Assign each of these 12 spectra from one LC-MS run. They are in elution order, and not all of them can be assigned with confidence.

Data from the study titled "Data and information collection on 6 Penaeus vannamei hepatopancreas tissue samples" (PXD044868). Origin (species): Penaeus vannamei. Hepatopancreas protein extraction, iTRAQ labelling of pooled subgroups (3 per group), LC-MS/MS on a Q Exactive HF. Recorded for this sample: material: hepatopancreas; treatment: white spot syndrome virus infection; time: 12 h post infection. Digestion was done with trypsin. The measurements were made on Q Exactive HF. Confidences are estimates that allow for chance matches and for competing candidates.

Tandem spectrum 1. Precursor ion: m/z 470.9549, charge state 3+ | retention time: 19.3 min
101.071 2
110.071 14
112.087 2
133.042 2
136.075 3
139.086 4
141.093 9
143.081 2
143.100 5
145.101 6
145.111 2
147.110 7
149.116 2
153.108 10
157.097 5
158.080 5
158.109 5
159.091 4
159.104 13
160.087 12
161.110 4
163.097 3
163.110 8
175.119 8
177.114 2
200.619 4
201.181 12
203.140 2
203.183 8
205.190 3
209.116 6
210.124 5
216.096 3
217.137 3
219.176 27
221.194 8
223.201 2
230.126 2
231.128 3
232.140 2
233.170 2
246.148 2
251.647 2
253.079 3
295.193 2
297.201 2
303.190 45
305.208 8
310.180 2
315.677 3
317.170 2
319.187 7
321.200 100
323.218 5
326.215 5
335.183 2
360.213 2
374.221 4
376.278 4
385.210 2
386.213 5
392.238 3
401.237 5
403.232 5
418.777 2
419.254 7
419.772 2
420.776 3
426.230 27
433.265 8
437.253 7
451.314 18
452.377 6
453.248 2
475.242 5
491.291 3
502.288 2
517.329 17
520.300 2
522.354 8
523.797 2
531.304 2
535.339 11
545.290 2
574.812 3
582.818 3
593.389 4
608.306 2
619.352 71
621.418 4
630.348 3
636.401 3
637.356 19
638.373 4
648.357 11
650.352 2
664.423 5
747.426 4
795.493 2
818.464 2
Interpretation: [iTRAQ8plex]-QSQVAAAK[iTRAQ8plex]
Certainty: 90%
Explained intensity: 11%
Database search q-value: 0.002
Precursor neutral mass: 1409.843 Da
Fragment matches:
451.314 → y1
648.357 → b3
305.208 → intact tag
433.265 → b1
522.354 → y2
664.423 → y4
593.389 → y3
747.426 → b4
630.348 → b3-H2O
101.071 → imm Q
297.201 → y3^2
520.300 → b2
502.288 → b2-H2O
818.464 → b5

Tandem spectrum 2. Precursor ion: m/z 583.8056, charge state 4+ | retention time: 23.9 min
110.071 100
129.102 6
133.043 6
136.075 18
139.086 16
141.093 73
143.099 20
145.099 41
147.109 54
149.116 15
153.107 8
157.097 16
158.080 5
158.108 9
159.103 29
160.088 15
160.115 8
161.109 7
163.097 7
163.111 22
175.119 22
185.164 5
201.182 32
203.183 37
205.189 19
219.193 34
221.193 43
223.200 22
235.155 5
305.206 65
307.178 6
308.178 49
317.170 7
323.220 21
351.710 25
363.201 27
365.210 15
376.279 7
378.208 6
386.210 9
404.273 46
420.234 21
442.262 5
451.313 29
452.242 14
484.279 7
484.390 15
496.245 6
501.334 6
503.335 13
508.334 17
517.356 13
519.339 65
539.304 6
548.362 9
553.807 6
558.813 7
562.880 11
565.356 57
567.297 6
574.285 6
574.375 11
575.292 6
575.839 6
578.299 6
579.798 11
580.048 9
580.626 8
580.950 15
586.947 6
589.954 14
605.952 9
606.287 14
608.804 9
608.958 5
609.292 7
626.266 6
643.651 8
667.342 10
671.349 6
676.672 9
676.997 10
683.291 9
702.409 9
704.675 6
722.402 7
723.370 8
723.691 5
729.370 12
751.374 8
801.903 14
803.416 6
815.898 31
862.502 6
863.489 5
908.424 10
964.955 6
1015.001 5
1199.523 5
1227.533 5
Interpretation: [iTRAQ8plex]-VLGPC[Carbamidomethyl]ERPGAC[Carbamidomethyl]EHGGK[iTRAQ8plex]
Certainty: 99%
Explained intensity: 28%
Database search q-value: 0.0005
Precursor neutral mass: 2331.193 Da
Fragment matches:
110.071 → imm H
565.356 → y3
404.273 → b1
815.898 → b12^2
451.313 → y1
351.710 → y4^2
508.334 → y2
589.954 → b13^3
606.287 → y14^3 isotope
517.356 → b2
574.375 → b3
908.424 → y14^2
702.409 → y4
605.952 → y14^3
608.804 → y9^2
643.651 → y15^3
751.374 → b11^2
609.292 → b14^3 isotope
558.813 → b7^2
376.279 → a1
133.043 → imm C(cam)
671.349 → b10^2
586.947 → y13^3
964.955 → y15^2
496.245 → y6^2
608.958 → b14^3

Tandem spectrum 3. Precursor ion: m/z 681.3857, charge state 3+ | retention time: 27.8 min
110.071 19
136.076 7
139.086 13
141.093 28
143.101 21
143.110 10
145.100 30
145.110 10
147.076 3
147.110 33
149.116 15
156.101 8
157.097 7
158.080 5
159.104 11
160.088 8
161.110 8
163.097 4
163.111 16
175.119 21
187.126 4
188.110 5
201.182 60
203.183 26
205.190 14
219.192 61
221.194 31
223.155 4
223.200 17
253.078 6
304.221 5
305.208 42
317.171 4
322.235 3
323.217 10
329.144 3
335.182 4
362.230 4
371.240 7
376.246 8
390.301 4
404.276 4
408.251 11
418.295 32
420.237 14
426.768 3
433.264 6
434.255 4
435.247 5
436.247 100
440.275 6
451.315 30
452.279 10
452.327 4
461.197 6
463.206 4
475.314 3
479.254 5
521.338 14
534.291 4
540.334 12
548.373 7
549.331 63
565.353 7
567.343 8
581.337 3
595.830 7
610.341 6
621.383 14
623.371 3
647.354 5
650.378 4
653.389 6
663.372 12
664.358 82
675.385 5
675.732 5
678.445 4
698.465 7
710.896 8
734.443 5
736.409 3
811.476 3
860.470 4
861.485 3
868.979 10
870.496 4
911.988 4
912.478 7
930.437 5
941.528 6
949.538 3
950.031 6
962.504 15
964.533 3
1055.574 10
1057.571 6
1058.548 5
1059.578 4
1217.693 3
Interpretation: [iTRAQ8plex]-DNLK[iTRAQ8plex]PEDLHPVR via the M+1 peak
Certainty: 60%
Precursor neutral mass: 2041.135 Da (M+1 peak)
Fragment matches:
175.119 → y1
110.071 → imm H
962.504 → y8
621.383 → y5
420.237 → b1
540.334 → b4^2
710.896 → b7^2
371.240 → y3
653.389 → b6^2
647.354 → b3
675.385 → precursor-NH3^3
534.291 → b2
736.409 → y6
811.476 → y11^2

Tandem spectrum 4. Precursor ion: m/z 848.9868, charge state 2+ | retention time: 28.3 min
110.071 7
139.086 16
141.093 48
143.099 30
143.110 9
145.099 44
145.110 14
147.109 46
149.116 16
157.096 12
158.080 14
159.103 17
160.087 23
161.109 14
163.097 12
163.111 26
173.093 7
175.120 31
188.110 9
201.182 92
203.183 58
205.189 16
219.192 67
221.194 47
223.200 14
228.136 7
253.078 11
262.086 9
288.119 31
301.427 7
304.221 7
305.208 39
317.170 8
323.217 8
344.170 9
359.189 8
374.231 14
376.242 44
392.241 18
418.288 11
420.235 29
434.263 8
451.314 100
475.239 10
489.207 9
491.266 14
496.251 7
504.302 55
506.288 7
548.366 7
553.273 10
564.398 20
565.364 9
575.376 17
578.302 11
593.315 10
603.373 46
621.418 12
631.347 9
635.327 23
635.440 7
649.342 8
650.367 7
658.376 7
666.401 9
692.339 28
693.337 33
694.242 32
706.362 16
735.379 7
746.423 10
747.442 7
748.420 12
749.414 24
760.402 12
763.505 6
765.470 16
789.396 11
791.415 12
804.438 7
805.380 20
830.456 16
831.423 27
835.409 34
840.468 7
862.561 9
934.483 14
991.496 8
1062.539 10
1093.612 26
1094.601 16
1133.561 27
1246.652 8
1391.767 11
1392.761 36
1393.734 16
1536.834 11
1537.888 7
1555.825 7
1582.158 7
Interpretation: [iTRAQ8plex]-SNEAEVGAAIK[iTRAQ8plex]
Certainty: 99%
Explained intensity: 16%
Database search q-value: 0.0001
Precursor neutral mass: 1695.959 Da
Fragment matches:
451.314 → y1
835.409 → b5
1133.561 → b9
635.327 → b3
564.398 → y2
392.241 → b1
706.362 → b4
934.483 → b6
1062.539 → b8
862.561 → y6
1246.652 → b10
991.496 → b7
840.468 → precursor-NH3^2
506.288 → b2
635.440 → y3
763.505 → y5

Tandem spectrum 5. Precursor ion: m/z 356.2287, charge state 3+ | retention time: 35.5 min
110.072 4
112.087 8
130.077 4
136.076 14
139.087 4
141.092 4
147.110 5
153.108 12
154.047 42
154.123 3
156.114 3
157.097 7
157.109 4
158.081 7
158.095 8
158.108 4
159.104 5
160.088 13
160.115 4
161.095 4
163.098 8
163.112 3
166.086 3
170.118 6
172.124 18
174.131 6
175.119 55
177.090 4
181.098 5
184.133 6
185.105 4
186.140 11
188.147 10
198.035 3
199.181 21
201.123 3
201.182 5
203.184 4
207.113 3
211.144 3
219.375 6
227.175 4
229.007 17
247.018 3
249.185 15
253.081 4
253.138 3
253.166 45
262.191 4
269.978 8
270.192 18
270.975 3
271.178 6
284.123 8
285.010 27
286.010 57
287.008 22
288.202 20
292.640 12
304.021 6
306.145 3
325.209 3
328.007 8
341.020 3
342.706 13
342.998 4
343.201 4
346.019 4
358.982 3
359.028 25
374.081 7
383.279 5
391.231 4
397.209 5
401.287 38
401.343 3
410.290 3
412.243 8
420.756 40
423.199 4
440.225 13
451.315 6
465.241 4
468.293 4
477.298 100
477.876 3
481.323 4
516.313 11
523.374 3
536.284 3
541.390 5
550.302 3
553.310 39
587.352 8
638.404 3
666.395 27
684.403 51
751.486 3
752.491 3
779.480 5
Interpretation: LLRPADIIR
Certainty: 99%
Explained intensity: 43%
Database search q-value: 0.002
Precursor neutral mass: 1065.664 Da
Fragment matches:
477.298 → y8^2
175.119 → y1
684.403 → y6
420.756 → y7^2
401.287 → y3
666.395 → b6
199.181 → a2
288.202 → y2
270.192 → y2-H2O
342.706 → y6^2
440.225 → int RPAD
516.313 → y4
284.123 → int PAD
587.352 → y5
158.095 → y1-NH3
412.243 → y7-NH3^2
112.087 → imm R-NH3
271.178 → y2-NH3
383.279 → b3
779.480 → b7
397.209 → int PADI
468.293 → y8-H2O^2
157.109 → y1-H2O
227.175 → b2
751.486 → a7

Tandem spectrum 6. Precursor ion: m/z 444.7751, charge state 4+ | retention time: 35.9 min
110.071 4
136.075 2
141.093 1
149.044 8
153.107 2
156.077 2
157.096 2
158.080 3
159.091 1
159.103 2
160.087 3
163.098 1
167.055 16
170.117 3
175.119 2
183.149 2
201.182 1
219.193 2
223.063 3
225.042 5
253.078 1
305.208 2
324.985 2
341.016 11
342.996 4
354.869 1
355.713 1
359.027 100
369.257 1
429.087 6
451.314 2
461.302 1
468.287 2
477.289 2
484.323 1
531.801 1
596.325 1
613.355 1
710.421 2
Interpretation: [iTRAQ8plex]-K[iTRAQ8plex]ESLPEVIPR
Certainty: 85%
Explained intensity: 6%
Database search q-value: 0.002
Precursor neutral mass: 1775.071 Da
Fragment matches:
477.289 → b3^2
468.287 → b3-H2O^2
175.119 → y1
710.421 → y6
484.323 → y4
369.257 → b1^2
613.355 → y5
355.713 → y6^2

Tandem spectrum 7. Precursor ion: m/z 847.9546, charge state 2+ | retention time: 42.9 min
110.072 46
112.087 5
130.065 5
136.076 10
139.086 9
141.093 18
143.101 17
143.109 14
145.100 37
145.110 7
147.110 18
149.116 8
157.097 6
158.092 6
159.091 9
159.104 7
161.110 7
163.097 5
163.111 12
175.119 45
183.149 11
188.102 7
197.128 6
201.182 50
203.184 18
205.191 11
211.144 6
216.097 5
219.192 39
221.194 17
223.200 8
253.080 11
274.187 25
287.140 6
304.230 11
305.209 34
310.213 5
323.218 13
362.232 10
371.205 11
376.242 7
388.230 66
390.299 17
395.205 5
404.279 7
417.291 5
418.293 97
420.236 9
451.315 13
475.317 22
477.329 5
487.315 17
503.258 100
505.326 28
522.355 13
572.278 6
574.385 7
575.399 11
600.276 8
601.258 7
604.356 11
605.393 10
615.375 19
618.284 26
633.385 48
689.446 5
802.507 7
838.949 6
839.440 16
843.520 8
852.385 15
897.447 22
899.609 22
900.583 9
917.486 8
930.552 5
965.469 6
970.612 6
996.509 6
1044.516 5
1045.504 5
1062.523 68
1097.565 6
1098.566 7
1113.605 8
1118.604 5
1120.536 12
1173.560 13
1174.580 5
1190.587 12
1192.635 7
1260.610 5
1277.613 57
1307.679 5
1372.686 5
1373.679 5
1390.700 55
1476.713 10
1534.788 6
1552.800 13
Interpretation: [iTRAQ8plex]-LSQPLSFN[Deamidated]DNVR
Certainty: 99%
Explained intensity: 49%
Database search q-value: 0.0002
Precursor neutral mass: 1693.895 Da
Fragment matches:
503.258 → y4
418.293 → b1
1062.523 → y9
388.230 → y3
1277.613 → y11
633.385 → b3
175.119 → y1
505.326 → b2
618.284 → y5
274.187 → y2
615.375 → b3-H2O
487.315 → b2-H2O
390.299 → a1
839.440 → precursor-NH3^2
852.385 → y7
1173.560 → y10-NH3
1190.587 → y10
183.149 → int PL-CO
371.205 → y3-NH3
605.393 → a3
843.520 → b5
600.276 → y5-H2O
188.102 → int SQ-CO
601.258 → y5-NH3
838.949 → precursor-H2O^2
158.092 → y1-NH3
965.469 → y8
211.144 → int PL
930.552 → b6
1307.679 → b9
477.329 → a2
1044.516 → y9-H2O
1045.504 → y9-NH3
216.097 → int SQ
112.087 → imm R-NH3

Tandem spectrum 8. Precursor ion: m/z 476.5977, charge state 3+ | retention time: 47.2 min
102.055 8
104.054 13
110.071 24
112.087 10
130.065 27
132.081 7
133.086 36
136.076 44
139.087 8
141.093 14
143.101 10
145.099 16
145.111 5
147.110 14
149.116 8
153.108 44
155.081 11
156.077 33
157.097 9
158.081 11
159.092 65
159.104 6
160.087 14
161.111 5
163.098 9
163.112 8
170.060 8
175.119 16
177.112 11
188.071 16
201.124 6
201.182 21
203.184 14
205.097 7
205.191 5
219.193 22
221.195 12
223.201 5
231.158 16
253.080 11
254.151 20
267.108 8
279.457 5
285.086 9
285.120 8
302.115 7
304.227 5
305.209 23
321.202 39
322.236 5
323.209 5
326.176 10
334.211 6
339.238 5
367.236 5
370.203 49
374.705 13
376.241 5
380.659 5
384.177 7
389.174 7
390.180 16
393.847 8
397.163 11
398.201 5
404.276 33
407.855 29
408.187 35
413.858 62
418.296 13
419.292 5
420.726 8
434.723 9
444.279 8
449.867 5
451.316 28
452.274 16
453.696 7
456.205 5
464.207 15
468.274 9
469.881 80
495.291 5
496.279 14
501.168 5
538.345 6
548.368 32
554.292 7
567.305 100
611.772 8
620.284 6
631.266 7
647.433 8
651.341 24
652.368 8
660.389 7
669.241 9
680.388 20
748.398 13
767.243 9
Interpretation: [iTRAQ8plex]-FDLPPGVLEH
Certainty: 99%
Explained intensity: 18%
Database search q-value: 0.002
Precursor neutral mass: 1426.771 Da
Fragment matches:
567.305 → b2
156.077 → y1
651.341 → y6
110.071 → imm H
680.388 → b3
452.274 → b1
748.398 → y7
374.705 → y7^2
326.176 → y6^2
102.055 → imm E
267.108 → y2-H2O
285.120 → y2
554.292 → y5
398.201 → y3

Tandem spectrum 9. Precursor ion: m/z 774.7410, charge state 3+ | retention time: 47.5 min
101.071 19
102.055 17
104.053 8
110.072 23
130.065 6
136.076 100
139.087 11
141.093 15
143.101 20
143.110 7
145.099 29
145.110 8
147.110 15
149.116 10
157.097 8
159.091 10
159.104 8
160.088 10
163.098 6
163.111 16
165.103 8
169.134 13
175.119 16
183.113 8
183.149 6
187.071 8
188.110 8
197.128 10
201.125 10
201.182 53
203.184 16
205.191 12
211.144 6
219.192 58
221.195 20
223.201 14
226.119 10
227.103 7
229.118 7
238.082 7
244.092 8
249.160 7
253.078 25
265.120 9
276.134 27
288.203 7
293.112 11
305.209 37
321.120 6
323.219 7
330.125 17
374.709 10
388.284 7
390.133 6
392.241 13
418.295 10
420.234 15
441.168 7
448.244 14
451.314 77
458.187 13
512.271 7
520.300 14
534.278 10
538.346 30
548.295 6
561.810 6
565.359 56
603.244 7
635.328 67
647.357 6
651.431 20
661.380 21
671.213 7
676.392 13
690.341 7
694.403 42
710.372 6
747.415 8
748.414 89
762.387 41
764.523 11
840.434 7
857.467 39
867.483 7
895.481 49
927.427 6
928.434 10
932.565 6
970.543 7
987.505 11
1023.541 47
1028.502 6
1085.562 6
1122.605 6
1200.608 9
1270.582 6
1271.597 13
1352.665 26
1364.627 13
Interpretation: [iTRAQ8plex]-SQDLFQVN[Deamidated]DLYENK[iTRAQ8plex]
Certainty: 90%
Explained intensity: 49%
Precursor neutral mass: 2321.201 Da
Fragment matches:
136.076 → imm Y
748.414 → b4
451.314 → y1
635.328 → b3
565.359 → y2
895.481 → b5
1023.541 → b6
694.403 → y3
857.467 → y4
305.209 → intact tag
276.134 → int FQ
1352.665 → b9
101.071 → imm Q
102.055 → imm E
420.234 → y4-H2O^2
520.300 → b2
458.187 → int QVN[Deamidated]D
676.392 → y3-H2O
392.241 → b1
293.112 → int YE
534.278 → y6-H2O^2
265.120 → int YE-CO
1200.608 → y7
244.092 → int QD
840.434 → y4-NH3
867.483 → a5
970.543 → y5
229.118 → int DL
1085.562 → y6
1122.605 → b7

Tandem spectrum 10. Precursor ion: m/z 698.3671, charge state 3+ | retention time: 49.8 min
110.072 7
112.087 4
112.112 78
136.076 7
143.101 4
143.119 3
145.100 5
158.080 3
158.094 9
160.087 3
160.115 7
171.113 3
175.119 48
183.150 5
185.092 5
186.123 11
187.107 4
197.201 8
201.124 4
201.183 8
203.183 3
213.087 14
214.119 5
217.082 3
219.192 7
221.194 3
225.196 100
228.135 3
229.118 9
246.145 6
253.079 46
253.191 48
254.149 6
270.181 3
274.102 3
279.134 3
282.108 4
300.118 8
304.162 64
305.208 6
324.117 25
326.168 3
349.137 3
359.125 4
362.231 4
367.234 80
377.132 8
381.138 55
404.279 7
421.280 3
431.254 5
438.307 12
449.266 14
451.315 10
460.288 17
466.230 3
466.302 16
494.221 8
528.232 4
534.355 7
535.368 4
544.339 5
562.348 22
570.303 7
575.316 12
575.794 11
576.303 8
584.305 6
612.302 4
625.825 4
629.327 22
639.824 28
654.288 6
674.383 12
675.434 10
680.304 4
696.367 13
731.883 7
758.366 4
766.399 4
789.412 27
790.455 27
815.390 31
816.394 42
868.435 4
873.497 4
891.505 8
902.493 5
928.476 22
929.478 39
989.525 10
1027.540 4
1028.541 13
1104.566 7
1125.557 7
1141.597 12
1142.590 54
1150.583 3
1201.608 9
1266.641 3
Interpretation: [iTRAQ8plex]-GSILDTPDSIDVDALTR via the M+1 peak
Certainty: 90%
Explained intensity: 20%
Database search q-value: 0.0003
Precursor neutral mass: 2092.079 Da (M+1 peak)
Fragment matches:
175.119 → y1
789.412 → y7
790.455 → b5
562.348 → b3
460.288 → y4
449.266 → b2
575.316 → y5
674.383 → y6
186.123 → y3-H2O^2
675.434 → b4
989.525 → y9
1201.608 → y11
158.094 → y1-NH3
891.505 → b6
534.355 → a3
1104.566 → y10
431.254 → b2-H2O
902.493 → y8
544.339 → b3-H2O
873.497 → b6-H2O
362.231 → b1
112.087 → imm R-NH3

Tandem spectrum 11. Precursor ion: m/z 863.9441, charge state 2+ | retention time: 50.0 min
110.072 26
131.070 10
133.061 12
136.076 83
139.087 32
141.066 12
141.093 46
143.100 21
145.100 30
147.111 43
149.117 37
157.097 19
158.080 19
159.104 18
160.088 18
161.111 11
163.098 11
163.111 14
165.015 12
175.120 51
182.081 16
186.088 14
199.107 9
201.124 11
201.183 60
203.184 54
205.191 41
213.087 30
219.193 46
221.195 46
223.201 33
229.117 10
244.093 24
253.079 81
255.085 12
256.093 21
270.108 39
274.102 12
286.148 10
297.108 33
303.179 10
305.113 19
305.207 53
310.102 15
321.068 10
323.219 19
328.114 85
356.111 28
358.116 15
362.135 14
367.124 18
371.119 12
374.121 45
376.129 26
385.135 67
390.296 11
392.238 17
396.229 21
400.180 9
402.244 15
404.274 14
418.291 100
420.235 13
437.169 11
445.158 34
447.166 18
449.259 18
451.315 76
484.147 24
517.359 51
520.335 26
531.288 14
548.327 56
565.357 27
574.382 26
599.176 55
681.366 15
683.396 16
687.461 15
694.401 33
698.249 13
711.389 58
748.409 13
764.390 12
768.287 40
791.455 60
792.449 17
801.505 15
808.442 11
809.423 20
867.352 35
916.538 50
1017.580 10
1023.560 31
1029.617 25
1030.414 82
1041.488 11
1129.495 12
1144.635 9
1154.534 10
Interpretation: [iTRAQ8plex]-LVGLNDLDQGSEY
Certainty: 85%
Explained intensity: 17%
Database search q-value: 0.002
Precursor neutral mass: 1725.874 Da
Fragment matches:
418.291 → b1
136.076 → imm Y
305.207 → intact tag
517.359 → b2
916.538 → b6
574.382 → b3
1029.617 → b7
182.081 → y1
801.505 → b5
687.461 → b4
698.249 → y6
390.296 → a1
437.169 → y4-H2O
1144.635 → b8

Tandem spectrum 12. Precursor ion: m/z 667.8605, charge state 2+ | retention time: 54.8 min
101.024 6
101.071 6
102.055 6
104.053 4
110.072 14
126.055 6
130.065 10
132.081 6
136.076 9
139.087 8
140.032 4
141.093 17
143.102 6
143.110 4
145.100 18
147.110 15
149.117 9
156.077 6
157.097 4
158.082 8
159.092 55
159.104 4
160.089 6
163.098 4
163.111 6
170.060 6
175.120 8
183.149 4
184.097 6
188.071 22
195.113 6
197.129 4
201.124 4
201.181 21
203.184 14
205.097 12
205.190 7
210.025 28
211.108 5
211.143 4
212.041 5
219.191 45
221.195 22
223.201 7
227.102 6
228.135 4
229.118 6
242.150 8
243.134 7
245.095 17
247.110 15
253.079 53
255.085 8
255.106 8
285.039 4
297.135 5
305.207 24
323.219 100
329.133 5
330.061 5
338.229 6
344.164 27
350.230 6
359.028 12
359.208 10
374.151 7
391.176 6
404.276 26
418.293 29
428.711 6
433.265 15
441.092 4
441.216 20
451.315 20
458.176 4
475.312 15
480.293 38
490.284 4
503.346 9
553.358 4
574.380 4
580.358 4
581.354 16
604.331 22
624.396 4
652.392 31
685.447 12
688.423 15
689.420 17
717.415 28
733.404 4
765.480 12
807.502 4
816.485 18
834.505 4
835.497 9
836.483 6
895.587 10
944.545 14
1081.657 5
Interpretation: [iTRAQ8plex]-QGNLVQWW
Certainty: 80%
Precursor neutral mass: 1333.706 Da
Fragment matches:
159.092 → imm W
717.415 → b4
604.331 → b3
816.485 → b5
689.420 → a4
433.265 → b1
944.545 → b6
205.097 → y1
101.071 → imm Q
391.176 → y2
490.284 → b2